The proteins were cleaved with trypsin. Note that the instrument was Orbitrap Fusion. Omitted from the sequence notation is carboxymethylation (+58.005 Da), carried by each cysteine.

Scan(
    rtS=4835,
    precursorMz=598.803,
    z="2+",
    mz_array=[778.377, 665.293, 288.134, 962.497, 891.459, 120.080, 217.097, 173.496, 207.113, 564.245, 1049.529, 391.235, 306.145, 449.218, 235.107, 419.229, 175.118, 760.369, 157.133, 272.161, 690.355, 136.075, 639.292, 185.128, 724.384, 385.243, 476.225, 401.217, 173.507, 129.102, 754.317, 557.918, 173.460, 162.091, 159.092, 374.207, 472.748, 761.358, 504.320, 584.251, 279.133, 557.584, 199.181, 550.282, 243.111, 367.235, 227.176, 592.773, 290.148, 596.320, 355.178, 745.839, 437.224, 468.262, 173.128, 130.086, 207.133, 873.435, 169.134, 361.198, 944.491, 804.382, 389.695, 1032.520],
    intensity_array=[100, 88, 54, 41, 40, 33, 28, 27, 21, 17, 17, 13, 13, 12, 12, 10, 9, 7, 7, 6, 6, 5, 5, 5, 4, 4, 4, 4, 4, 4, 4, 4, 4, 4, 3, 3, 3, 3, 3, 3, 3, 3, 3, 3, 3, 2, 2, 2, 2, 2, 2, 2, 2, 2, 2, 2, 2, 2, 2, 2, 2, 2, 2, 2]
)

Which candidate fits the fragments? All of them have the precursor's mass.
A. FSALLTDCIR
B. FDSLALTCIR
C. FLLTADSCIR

Answer: A, FSALLTDCIR. b and y ions matched in the spectrum: 12 for A, 3 for B and 3 for C.

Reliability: near certain, 99%
Assignments:
y1 175.118
y3 449.218
y4 564.245
y5 665.293
y6 778.377
y6++ 389.695
y7 891.459
y8 962.497
y9 1049.529
b2 235.107
b3 306.145
b4 419.229
y6-H2O 760.369
y7-H2O++ 437.224
y8-H2O 944.491
y8-H2O++ 472.748
b2-H2O 217.097
b3-H2O 288.134
b4-H2O 401.217
a2 207.113
a4 391.235
int. AL-CO 157.133
int. AL 185.128
int. LL-CO 199.181
int. LL 227.176
int. SAL 272.161
int. SALL 385.243
F immonium 120.080